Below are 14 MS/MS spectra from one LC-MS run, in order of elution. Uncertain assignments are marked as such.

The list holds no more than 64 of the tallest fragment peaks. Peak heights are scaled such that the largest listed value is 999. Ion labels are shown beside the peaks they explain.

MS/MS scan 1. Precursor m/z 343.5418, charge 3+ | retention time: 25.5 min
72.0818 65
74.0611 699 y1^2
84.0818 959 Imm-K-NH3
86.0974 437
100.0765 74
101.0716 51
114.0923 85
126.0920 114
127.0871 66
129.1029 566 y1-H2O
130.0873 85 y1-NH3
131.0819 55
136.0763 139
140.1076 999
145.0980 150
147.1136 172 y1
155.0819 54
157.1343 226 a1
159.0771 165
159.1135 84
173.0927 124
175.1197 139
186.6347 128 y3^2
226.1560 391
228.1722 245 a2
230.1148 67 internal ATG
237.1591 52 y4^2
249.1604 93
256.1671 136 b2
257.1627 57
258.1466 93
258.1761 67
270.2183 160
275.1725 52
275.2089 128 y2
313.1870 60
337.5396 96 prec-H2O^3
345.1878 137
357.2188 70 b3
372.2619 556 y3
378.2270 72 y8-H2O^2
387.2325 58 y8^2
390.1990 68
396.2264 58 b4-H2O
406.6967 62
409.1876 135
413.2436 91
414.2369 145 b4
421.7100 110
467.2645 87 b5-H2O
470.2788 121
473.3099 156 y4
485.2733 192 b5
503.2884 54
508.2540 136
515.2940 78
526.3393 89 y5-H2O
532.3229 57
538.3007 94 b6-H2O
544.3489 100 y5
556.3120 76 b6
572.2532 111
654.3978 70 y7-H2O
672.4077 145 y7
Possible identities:
#1 [Propionyl]-KATGAATPKK (45%)
#2 K[Propionyl]ATGAATPKK (40%)
The doubt is over which residue is modified.
Source protein: Histone H1.4 (H1-4, P10412)
Organism: Homo sapiens
Precursor neutral mass: 1027.604 Da

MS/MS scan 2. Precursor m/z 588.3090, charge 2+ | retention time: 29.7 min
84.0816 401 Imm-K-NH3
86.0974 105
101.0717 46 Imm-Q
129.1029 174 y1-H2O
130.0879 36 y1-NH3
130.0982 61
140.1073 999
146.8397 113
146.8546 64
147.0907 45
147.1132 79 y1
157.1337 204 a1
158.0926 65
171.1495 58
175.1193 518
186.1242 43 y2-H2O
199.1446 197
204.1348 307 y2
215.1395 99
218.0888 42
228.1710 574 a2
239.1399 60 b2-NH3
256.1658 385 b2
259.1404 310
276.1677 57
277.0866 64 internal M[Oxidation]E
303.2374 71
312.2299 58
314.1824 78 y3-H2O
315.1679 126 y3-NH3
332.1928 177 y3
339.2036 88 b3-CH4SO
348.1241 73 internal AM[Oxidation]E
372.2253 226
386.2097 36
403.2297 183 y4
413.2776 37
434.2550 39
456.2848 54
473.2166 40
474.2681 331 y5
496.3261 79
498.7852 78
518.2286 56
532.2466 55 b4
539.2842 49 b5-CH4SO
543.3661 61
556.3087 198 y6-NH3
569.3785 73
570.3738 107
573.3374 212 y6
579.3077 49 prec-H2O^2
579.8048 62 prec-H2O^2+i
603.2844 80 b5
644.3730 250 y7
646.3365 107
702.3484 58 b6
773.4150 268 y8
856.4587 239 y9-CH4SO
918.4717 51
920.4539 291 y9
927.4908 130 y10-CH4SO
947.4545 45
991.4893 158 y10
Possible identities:
#1 K[Propionyl]AM[Oxidation]EAVAAQGK (80%)
#2 [Propionyl]-KAM[Oxidation]EAVAAQGK (10%)
The doubt is over which residue is modified.
Precursor neutral mass: 1174.603 Da

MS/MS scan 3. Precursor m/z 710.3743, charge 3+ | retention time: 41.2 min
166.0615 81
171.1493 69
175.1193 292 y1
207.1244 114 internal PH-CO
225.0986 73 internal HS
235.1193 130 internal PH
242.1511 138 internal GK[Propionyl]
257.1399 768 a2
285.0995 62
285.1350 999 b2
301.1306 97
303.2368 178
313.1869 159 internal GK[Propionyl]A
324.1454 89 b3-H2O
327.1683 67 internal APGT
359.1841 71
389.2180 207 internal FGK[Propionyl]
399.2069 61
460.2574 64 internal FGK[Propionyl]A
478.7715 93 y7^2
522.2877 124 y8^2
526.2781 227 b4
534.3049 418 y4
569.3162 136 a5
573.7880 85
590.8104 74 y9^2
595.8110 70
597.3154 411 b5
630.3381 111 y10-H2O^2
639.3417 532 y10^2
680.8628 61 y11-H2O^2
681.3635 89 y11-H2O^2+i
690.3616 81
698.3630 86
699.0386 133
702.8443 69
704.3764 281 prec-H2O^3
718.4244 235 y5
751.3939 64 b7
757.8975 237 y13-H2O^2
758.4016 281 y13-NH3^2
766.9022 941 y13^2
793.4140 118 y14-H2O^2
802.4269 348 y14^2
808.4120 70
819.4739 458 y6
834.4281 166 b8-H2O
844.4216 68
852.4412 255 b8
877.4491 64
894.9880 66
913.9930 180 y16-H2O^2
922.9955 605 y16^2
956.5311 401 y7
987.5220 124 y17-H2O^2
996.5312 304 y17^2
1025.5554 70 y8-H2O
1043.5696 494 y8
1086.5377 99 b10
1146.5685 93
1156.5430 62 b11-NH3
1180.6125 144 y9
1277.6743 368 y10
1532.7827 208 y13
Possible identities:
#1 HFGK[Propionyl]APGTPHSHTK[Propionyl]PYVR (90%)
Precursor mass error: +2.1 ppm
Cleavages seen: 13 of 17
Source protein: Large ribosomal subunit protein eL18 (RPL18, Q07020)
Organism: Homo sapiens
Precursor neutral mass: 2128.101 Da

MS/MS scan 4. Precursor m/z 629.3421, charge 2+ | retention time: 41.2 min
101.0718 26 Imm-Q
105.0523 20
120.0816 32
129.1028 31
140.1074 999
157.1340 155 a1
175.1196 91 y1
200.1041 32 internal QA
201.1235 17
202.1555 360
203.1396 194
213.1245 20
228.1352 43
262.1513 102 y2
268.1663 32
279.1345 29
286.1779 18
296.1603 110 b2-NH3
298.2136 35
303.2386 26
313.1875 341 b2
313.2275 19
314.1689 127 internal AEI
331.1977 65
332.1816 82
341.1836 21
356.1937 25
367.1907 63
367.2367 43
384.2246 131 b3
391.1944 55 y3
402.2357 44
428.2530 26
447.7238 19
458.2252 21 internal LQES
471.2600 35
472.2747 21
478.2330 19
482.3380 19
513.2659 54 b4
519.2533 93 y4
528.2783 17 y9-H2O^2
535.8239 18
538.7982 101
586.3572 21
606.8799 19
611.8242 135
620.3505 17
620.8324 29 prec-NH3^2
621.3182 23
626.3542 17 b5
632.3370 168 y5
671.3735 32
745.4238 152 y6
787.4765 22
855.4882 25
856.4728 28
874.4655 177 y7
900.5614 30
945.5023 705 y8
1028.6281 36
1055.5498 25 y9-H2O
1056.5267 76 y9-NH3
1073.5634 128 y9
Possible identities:
#1 K[Propionyl]QAEILQESR (90%)
Precursor mass error: -2.2 ppm
Cleavages seen: 9 of 9
Source protein: Tubulin-specific chaperone A (TBCA, O75347)
Organism: Homo sapiens
Precursor neutral mass: 1256.670 Da

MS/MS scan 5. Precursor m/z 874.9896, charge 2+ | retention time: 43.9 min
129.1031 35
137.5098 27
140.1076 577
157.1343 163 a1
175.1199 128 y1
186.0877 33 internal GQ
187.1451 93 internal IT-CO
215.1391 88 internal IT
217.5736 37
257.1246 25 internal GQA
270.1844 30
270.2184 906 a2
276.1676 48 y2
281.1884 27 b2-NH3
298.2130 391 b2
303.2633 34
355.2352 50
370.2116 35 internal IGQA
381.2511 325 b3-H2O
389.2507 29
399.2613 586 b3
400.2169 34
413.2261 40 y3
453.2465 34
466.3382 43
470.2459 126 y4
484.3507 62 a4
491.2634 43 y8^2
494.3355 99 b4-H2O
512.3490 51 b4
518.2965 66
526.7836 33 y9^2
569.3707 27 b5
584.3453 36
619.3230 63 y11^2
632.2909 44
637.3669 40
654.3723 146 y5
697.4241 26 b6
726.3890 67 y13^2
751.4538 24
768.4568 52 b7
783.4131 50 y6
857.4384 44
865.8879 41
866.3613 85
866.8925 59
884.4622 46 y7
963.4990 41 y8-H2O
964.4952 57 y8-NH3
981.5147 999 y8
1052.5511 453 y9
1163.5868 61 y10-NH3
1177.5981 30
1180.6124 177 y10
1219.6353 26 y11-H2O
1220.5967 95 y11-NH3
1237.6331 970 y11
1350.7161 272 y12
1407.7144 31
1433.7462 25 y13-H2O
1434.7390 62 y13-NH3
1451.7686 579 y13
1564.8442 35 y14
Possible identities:
#1 K[Propionyl]ITIGQAPTEK[Propionyl]GHTR (85%)
Precursor mass error: +3.8 ppm
Cleavages seen: 14 of 14
Source protein: C-1-tetrahydrofolate synthase, cytoplasmic (MTHFD1, P11586)
Organism: Homo sapiens
Precursor neutral mass: 1747.965 Da

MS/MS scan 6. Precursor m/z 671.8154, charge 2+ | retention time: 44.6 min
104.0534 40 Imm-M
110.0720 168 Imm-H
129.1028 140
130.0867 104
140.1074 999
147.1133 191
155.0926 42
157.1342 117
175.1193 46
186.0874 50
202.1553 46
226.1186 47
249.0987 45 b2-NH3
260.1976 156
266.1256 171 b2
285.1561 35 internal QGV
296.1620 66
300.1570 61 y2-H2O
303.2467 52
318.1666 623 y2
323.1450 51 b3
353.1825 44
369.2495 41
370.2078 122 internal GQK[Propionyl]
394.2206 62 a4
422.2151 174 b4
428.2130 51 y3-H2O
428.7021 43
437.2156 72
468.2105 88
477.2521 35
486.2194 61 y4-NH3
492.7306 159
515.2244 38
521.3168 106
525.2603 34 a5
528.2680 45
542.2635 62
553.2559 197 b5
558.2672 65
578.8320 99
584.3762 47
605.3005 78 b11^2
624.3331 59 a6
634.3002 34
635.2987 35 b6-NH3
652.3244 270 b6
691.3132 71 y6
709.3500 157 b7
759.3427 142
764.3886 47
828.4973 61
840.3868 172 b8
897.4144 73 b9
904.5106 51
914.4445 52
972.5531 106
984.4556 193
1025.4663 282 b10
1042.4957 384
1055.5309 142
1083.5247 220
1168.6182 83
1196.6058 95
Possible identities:
#1 HQGVMVGMGQK[Propionyl]D (90%)
Precursor mass error: -0.5 ppm
Cleavages seen: 10 of 11
Precursor neutral mass: 1341.616 Da

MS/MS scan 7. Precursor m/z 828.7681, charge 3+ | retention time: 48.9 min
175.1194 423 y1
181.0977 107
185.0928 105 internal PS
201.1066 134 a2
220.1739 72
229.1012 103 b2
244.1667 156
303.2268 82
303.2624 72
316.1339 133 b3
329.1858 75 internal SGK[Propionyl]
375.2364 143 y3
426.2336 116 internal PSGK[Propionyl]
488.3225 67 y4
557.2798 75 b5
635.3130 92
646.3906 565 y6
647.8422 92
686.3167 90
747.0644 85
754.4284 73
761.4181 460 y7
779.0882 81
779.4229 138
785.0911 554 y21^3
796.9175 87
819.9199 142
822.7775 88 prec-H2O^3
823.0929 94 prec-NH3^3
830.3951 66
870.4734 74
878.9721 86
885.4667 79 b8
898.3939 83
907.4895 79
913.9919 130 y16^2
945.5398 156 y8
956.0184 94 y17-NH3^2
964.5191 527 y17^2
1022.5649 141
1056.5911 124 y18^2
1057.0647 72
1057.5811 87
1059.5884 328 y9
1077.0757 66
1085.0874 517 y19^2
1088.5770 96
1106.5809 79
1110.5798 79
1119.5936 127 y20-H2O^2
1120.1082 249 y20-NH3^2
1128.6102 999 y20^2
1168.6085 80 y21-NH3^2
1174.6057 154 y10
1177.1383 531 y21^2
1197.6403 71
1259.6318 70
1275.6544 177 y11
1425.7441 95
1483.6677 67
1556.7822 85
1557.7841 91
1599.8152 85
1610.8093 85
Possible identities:
#1 MPSGK[Propionyl]TARPNITDNK[Propionyl]DGTITVR (90%)
Precursor mass error: +0.9 ppm
Cleavages seen: 16 of 21
Source protein: Filamin-C (FLNC, Q14315)
Organism: Homo sapiens
Precursor neutral mass: 2483.282 Da

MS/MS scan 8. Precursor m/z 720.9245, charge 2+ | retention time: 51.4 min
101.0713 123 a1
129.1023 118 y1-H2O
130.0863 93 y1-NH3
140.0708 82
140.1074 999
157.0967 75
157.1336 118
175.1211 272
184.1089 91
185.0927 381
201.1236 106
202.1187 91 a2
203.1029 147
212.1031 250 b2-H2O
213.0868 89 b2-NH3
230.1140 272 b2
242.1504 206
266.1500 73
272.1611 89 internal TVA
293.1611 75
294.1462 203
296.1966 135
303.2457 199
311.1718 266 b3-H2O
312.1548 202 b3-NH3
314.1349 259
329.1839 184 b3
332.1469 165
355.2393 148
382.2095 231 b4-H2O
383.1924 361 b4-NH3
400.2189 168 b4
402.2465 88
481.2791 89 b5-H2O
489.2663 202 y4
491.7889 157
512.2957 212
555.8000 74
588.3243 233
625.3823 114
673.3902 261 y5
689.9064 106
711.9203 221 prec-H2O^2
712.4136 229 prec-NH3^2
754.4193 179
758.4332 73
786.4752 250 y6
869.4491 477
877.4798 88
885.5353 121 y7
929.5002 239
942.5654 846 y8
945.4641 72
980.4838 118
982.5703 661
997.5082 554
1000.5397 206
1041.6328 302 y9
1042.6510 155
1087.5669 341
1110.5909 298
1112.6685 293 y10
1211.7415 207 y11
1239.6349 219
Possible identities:
#1 QTVAVGVIK[Propionyl]NVEK (90%)
Precursor mass error: -0.2 ppm
Cleavages seen: 8 of 12
Source protein: Elongation factor 1-alpha 2 (EEF1A2, Q05639)
Organism: Homo sapiens
Precursor neutral mass: 1439.834 Da

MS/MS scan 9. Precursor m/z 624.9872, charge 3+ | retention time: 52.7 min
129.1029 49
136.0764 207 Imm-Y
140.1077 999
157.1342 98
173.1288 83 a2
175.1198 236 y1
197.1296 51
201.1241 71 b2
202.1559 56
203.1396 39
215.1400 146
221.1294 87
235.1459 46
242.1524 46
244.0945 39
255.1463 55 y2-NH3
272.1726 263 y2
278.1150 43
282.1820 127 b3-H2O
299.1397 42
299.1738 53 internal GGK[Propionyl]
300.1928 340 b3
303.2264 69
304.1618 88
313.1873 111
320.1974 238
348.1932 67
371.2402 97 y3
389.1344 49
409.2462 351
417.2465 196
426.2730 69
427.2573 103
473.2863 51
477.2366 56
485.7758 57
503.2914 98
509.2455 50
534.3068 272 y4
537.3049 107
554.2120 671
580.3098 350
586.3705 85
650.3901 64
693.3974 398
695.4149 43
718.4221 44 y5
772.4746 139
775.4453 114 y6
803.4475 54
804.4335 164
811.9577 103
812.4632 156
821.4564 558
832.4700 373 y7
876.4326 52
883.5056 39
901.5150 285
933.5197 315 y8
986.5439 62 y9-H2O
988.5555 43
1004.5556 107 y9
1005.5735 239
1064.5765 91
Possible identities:
#1 ISVYYNEATGGK[Propionyl]YVPR (90%)
Precursor mass error: -1.1 ppm
Cleavages seen: 11 of 15
Source protein: Tubulin beta chain (TUBB, P07437)
Organism: Homo sapiens
Precursor neutral mass: 1871.940 Da

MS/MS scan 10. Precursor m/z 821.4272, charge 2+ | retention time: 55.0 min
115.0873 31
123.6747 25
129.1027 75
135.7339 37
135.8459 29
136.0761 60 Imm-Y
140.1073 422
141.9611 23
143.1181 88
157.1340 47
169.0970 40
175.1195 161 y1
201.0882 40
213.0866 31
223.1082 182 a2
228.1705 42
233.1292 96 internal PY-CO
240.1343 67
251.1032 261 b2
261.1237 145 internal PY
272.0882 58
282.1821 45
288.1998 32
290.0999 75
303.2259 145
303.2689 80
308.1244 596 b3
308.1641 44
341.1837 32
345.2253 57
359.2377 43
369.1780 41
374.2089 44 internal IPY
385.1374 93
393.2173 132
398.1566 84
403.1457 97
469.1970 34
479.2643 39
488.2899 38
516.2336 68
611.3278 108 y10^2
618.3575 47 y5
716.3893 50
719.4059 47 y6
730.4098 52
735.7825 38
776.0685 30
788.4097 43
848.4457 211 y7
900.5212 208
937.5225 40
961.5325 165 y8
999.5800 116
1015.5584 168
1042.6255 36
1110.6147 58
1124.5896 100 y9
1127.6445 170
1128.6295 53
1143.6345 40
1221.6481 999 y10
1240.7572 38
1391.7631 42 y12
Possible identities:
#1 SYGIPYIETSAK[Propionyl]TR (85%)
Precursor mass error: -0.7 ppm
Cleavages seen: 9 of 13
Source protein: GTPase HRas (HRAS, P01112)
Organism: Homo sapiens
Precursor neutral mass: 1640.840 Da

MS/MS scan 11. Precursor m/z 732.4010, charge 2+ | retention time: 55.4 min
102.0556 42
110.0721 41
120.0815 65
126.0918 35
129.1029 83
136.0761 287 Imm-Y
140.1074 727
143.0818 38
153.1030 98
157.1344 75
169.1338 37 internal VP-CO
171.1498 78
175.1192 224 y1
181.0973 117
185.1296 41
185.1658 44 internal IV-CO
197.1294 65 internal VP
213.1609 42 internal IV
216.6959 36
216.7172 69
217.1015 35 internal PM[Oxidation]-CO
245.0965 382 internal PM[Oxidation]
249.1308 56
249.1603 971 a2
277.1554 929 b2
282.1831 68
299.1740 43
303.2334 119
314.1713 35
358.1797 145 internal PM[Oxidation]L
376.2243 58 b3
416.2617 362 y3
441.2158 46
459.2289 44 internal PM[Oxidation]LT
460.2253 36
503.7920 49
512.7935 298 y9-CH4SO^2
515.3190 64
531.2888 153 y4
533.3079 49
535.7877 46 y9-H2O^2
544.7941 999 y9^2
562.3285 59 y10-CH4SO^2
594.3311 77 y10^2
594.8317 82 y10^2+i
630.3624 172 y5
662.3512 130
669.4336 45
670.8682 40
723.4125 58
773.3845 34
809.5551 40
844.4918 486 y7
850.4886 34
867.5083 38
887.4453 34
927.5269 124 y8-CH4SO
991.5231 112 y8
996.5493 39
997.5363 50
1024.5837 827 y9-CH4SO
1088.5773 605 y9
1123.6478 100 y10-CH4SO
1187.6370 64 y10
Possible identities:
#1 YIVPM[Oxidation]LTVDGK[Propionyl]R (90%)
Precursor mass error: +1.4 ppm
Cleavages seen: 8 of 11
Source protein: Aldo-keto reductase family 1 member A1 (AKR1A1, P14550)
Organism: Homo sapiens
Precursor neutral mass: 1462.787 Da

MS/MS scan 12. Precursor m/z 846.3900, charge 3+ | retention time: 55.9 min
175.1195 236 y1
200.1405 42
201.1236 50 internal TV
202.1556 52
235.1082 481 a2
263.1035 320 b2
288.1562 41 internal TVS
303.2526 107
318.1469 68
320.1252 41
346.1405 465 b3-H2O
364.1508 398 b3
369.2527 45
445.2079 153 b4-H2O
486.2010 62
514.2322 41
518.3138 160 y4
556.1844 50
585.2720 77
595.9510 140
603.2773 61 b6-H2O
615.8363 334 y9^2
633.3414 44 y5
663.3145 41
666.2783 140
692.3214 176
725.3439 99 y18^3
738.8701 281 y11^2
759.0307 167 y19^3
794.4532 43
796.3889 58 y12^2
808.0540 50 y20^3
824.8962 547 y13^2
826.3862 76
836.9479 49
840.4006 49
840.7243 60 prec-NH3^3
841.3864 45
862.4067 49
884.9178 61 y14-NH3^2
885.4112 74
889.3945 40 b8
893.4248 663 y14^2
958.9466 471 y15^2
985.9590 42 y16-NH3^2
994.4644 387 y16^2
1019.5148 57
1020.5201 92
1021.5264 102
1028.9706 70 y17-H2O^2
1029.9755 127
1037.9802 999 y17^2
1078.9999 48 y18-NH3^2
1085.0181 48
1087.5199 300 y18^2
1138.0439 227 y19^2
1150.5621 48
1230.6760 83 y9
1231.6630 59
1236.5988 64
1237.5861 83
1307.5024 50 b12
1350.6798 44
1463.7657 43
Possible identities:
#1 DFTVSAMHGDMDQK[Propionyl]ERDVIMR (90%)
Precursor mass error: -1.1 ppm
Cleavages seen: 14 of 20
Source protein: Eukaryotic initiation factor 4A-I (EIF4A1, P60842)
Organism: Homo sapiens
Precursor neutral mass: 2536.148 Da

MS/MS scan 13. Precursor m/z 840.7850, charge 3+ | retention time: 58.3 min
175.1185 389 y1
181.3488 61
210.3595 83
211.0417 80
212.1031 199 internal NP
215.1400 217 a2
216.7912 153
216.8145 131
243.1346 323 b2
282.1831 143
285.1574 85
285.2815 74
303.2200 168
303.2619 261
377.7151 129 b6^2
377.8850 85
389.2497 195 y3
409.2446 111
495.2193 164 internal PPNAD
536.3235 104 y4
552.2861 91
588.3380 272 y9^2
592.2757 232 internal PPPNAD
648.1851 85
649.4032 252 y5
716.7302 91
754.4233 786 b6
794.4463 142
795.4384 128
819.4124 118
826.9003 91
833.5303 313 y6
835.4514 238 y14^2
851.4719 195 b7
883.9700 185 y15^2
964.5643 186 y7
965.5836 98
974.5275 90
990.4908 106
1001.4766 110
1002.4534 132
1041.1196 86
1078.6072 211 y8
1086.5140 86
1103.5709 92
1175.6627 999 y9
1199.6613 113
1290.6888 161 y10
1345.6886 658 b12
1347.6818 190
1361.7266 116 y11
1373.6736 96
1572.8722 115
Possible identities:
#1 IELQRNPPPNADPNMK[Propionyl]LFTIR (90%)
Precursor mass error: +0.5 ppm
Cleavages seen: 13 of 20
Source protein: Far upstream element-binding protein 1 (FUBP1, Q96AE4)
Organism: Homo sapiens
Precursor neutral mass: 2519.333 Da

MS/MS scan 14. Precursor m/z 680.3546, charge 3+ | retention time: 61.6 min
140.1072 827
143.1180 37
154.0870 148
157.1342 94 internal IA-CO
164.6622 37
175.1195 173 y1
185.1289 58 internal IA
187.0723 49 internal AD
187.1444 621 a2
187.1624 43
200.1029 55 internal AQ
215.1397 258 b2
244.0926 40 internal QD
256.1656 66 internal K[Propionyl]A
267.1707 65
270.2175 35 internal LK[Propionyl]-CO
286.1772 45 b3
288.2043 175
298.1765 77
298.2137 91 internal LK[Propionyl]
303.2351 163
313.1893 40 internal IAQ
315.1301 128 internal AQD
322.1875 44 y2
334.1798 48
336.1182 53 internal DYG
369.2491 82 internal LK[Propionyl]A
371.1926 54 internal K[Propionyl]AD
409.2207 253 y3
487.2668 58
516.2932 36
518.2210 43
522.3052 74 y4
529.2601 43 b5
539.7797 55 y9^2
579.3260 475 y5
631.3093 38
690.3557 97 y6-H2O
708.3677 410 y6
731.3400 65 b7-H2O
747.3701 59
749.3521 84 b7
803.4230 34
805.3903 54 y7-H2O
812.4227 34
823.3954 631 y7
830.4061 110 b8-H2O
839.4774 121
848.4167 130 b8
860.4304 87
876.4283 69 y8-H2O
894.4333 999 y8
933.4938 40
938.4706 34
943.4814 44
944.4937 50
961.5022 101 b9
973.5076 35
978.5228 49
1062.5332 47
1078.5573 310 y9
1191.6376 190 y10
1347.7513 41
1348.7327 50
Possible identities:
#1 TIAQDYGVLK[Propionyl]ADEGISFR (90%)
Precursor mass error: +2.4 ppm
Cleavages seen: 14 of 17
Source protein: Peroxiredoxin-1 (PRDX1, Q06830)
Organism: Homo sapiens
Precursor neutral mass: 2038.042 Da

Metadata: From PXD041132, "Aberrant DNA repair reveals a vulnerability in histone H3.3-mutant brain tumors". Organism: Homo sapiens. Total extracts run on SDS-PAGE; histone and SNAP-H3.3 bands excised, propionylated, trypsin digested, C8 StageTip cleaned; C18 nanoLC 50-min gradient, Q Exactive HF DDA top10. Sample details: strain: U2OS; material: cells (histone gel bands from total extract). The digest was prepared with trypsin. MS/MS on Q Exactive HF, fragmentation by HCD.